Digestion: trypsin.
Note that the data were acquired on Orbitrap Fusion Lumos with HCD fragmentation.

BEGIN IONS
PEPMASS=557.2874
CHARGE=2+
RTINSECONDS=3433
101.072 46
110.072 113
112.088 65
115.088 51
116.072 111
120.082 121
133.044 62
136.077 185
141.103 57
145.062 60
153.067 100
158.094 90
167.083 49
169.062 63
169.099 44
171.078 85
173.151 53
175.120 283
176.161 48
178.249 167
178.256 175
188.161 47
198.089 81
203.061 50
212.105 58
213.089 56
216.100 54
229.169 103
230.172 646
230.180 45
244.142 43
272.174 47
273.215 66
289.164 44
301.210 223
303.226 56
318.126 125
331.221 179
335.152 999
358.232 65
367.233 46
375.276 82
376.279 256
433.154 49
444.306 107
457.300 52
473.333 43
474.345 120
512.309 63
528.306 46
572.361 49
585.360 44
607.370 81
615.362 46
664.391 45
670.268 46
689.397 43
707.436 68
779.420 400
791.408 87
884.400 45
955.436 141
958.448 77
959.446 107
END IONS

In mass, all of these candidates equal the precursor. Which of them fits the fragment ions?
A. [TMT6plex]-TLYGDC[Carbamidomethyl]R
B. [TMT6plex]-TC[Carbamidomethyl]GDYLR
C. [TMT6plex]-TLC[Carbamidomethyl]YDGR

The answer is A.

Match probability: 99%
Peak identities: 112.088 [R-NH3 immonium], 133.044 [C(cam) immonium], 136.077 [Y immonium], 158.094 [y1-NH3], 175.120 [y1], 230.172 [whole tag], 303.226 [a1], 318.126 [y2-NH3], 331.221 [b1], 335.152 [y2], 433.154 [y3-NH3], 444.306 [b2], 607.370 [b3], 664.391 [b4], 670.268 [y5], 779.420 [b5]